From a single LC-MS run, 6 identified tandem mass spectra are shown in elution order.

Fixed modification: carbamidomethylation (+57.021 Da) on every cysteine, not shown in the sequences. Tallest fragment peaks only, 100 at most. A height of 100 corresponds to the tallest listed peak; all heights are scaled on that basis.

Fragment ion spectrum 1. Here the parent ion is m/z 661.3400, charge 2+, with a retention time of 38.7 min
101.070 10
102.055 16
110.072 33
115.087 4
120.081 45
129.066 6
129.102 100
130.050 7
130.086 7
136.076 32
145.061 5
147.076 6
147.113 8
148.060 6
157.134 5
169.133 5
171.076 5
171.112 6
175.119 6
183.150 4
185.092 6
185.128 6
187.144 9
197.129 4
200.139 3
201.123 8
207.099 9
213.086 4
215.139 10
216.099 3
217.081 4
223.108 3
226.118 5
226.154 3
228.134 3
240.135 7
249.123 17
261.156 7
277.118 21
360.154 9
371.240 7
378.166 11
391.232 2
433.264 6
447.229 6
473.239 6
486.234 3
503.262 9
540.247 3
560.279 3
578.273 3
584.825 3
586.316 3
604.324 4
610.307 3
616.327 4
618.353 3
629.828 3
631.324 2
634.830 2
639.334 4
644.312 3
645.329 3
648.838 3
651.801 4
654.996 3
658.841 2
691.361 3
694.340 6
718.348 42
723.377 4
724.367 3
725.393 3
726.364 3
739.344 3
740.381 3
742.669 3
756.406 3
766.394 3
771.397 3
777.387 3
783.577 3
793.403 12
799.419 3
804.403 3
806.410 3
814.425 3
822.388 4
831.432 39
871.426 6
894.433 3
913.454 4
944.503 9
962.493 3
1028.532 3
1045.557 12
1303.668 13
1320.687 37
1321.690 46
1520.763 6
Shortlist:
  EFTISPNSGTIR [90%]
Monoisotopic mass: 1320.6674 Da
Backbone bonds with an ion: 4 of 11
Precursor neutral mass: 1320.665 Da
Peak identities: y1 at 175.119; y8 at 831.432; y10 at 1045.557; b2 at 277.118; b3 at 378.166; y3-H2O at 371.240; y10-NH3 at 1028.532; b3-H2O at 360.154; b4-H2O at 473.239; a1 at 102.055; a2 at 249.123; imm(F) at 120.081

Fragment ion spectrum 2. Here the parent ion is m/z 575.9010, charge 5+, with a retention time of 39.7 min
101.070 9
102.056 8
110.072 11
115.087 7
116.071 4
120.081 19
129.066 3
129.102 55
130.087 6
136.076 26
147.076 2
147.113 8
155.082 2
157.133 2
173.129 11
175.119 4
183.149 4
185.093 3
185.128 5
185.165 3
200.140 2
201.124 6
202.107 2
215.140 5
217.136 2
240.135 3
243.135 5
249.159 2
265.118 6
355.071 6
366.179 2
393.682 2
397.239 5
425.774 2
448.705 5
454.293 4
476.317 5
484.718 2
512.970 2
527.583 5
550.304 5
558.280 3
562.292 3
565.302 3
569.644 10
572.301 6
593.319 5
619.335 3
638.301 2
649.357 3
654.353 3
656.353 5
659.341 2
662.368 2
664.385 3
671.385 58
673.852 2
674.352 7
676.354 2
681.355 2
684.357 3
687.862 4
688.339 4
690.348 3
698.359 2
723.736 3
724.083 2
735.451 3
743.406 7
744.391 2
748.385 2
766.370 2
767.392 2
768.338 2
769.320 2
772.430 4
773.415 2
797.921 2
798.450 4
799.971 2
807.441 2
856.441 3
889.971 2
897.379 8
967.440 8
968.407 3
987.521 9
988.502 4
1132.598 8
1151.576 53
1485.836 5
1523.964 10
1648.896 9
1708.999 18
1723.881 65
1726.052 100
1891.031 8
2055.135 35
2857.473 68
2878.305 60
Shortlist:
  QGTFHSQQALEYGTKLVGGTTPGKGGQK [90%]
Monoisotopic mass: 2874.4624 Da
Backbone bonds with an ion: 11 of 27
Precursor neutral mass: 2874.469 Da
Peak identities: y1 at 147.113; y7 at 671.385; y8 at 772.430; y11 at 987.521; y14++ at 664.385; y16 at 1485.836; y17 at 1648.896; y17+++ at 550.304; y18+++ at 593.319; y19 at 1891.031; b7++ at 393.682; b22++ at 1151.576; y1-H2O at 129.102; y1-NH3 at 130.087; y7-NH3 at 654.353; y9-NH3 at 856.441; b7-H2O at 768.338; b7-NH3 at 769.320; b8-NH3 at 897.379; b8-H2O++ at 448.705; b9-H2O at 967.440; b9-NH3++ at 484.718; a1 at 101.070; prec-H2O^5 at 572.301; imm(E) at 102.056; imm(H) at 110.072; imm(F) at 120.081; imm(Y) at 136.076

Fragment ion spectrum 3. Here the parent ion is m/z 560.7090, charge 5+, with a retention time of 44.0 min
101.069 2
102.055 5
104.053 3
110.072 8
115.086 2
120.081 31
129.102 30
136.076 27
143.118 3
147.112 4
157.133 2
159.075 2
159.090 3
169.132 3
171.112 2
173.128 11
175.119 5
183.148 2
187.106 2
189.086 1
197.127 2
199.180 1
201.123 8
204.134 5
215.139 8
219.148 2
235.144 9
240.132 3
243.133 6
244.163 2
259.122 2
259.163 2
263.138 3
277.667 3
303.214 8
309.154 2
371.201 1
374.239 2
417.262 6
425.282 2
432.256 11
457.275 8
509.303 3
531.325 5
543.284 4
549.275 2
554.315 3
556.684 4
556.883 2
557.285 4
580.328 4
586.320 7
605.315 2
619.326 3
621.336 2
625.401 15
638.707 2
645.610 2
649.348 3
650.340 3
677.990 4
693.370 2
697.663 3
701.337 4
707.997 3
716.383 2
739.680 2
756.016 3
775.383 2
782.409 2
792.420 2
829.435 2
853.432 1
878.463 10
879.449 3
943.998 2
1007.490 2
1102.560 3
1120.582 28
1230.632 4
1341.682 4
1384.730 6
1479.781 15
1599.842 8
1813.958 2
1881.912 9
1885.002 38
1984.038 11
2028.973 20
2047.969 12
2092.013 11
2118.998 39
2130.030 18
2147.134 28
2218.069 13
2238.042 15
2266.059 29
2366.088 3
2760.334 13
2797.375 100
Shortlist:
  TVKQPVYVADVSKGIVNATKDPDAVGK [99%]
Monoisotopic mass: 2798.5178 Da
Backbone bonds with an ion: 15 of 26
Precursor neutral mass: 2798.509 Da
Peak identities: y1 at 147.112; y2 at 204.134; y4 at 374.239; y6 at 586.320; y7 at 701.337; y8 at 829.435; y14 at 1384.730; y16 at 1599.842; y18 at 1813.958; y18+++ at 605.315; y19 at 1885.002; y20 at 1984.038; y21 at 2147.134; y21+++ at 716.383; b2 at 201.123; b4 at 457.275; b5++ at 277.667; y1-H2O at 129.102; y2-NH3 at 187.106; y11-H2O++ at 549.275; a2 at 173.128; imm(Y) at 136.076

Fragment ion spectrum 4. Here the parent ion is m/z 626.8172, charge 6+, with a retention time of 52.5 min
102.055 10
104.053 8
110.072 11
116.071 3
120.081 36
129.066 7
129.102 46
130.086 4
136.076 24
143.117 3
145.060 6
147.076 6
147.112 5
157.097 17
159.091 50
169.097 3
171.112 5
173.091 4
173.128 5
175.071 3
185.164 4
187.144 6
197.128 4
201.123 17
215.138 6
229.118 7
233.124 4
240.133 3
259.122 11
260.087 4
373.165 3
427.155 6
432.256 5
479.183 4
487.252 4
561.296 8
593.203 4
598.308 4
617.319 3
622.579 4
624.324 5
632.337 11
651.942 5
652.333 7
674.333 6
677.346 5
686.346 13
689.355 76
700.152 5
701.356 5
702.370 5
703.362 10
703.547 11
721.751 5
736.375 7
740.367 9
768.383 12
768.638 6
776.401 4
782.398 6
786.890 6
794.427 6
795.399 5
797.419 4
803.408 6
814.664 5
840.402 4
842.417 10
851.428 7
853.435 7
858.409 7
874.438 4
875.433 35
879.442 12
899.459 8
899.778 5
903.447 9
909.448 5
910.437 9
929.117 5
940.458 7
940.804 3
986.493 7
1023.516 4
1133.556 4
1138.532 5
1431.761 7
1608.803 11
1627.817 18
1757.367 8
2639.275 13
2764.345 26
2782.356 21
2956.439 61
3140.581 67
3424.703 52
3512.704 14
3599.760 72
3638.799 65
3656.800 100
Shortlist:
  VGSSGDIALHLNPRIGDSVVRNSFMNGSWGAEERK [90%]
Monoisotopic mass: 3754.8598 Da
Backbone bonds with an ion: 13 of 34
Precursor neutral mass: 3754.860 Da
Peak identities: y1 at 147.112; y3 at 432.256; y4 at 561.296; y5 at 632.337; y6 at 689.355; y7 at 875.433; y25+++ at 940.458; y26 at 2956.439; y28 at 3140.581; y32 at 3512.704; y33 at 3599.760; y34 at 3656.800; b2 at 157.097; b16++ at 794.427; y1-NH3 at 130.086; y7-NH3 at 858.409; y34-H2O at 3638.799; b9-H2O at 782.398; a2 at 129.102; internal GA at 129.066; internal IG-CO at 143.117; internal GS at 145.060; internal SS-CO at 147.076; internal IG at 171.112; internal SS at 175.071; internal DI-CO at 201.123; internal DI at 229.118; internal SGD at 260.087; imm(E) at 102.055; imm(M) at 104.053; imm(H) at 110.072; imm(F) at 120.081; imm(W) at 159.091

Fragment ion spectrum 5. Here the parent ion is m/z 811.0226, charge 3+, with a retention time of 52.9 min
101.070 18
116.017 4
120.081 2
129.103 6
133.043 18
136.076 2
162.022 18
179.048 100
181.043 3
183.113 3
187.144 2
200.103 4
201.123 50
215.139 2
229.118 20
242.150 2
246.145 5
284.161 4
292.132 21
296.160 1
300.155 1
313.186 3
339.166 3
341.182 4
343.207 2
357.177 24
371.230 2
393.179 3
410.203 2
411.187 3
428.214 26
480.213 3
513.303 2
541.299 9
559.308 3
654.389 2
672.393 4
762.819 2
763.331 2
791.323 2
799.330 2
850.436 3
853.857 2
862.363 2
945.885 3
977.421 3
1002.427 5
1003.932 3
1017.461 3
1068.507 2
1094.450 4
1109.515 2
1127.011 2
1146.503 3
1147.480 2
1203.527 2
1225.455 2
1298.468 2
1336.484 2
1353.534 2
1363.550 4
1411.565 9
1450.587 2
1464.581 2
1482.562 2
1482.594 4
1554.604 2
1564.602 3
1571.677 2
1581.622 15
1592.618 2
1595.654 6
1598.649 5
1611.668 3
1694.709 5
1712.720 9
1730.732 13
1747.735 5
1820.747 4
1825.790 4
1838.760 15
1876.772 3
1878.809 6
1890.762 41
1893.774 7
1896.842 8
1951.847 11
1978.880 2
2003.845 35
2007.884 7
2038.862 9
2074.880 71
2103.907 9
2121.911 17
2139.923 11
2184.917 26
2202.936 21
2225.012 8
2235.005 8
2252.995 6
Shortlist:
  DLQALCCREGCSMKELSTLC [99%]
Monoisotopic mass: 2430.0470 Da
Backbone bonds with an ion: 16 of 19
Precursor neutral mass: 2430.046 Da
Peak identities: y1 at 179.048; y2 at 292.132; y3 at 393.179; y4 at 480.213; y7 at 850.436; y9 at 1068.507; y14 at 1730.732; y15 at 1890.762; y15++ at 945.885; y16 at 2003.845; y16++ at 1002.427; y17 at 2074.880; y18 at 2202.936; b2 at 229.118; b3 at 357.177; b4 at 428.214; b5 at 541.299; b8 at 1017.461; b9 at 1146.503; b10 at 1203.527; b11 at 1363.550; b12 at 1450.587; b13 at 1581.622; b13++ at 791.323; b15 at 1838.760; b16 at 1951.847; b17 at 2038.862; b18 at 2139.923; b19 at 2252.995; b19++ at 1127.011; y14-H2O at 1712.720; y18-H2O at 2184.917; b3-H2O at 339.166; b4-H2O at 410.203; b4-NH3 at 411.187; b13-NH3 at 1564.602; b15-H2O at 1820.747; b18-H2O at 2121.911; b19-H2O at 2235.005; a2 at 201.123; a5 at 513.303; a19 at 2225.012; internal TL-CO at 187.144; internal QA at 200.103; internal TL at 215.139; internal LQ at 242.150; internal LQA at 313.186; internal KEL at 371.230; imm(Q) at 101.070; imm(C(cam)) at 133.043

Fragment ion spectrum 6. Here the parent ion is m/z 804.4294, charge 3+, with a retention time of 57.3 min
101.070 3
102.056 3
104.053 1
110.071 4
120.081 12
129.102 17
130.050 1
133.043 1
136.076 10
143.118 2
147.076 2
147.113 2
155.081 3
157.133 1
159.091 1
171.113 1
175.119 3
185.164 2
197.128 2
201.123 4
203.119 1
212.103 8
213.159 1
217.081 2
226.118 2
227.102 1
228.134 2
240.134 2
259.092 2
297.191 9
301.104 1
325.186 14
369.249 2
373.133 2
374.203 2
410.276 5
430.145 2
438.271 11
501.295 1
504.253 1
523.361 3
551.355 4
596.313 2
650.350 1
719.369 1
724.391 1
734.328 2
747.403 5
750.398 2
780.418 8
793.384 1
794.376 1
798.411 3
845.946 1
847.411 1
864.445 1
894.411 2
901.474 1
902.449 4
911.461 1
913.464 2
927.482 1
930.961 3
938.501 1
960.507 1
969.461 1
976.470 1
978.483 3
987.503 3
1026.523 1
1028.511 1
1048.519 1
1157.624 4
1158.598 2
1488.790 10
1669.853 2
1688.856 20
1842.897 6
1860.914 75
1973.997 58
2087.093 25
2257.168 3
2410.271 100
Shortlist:
  PGGLLLGDEAPNFEANTTIGRIR [99%]
Monoisotopic mass: 2410.2605 Da
Backbone bonds with an ion: 11 of 22
Precursor neutral mass: 2410.266 Da
Peak identities: y1 at 175.119; y9++ at 501.295; y13 at 1488.790; y14++ at 780.418; y15 at 1688.856; y16++ at 902.449; y17 at 1860.914; y17++ at 930.961; y18 at 1973.997; y18++ at 987.503; y19 at 2087.093; y21 at 2257.168; b2 at 155.081; b3 at 212.103; b4 at 325.186; b5 at 438.271; b6 at 551.355; y17-H2O at 1842.897; a4 at 297.191; a5 at 410.276; a6 at 523.361; internal GL-CO at 143.118; internal GL at 171.113; internal GGL at 228.134; internal GDEA at 373.133; imm(E) at 102.056; imm(F) at 120.081

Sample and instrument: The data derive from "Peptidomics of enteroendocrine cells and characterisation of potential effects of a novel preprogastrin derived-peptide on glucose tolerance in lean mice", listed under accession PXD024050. The sample comes from Mus musculus. Cleaved with trypsin. Acquisition instrument: Q Exactive.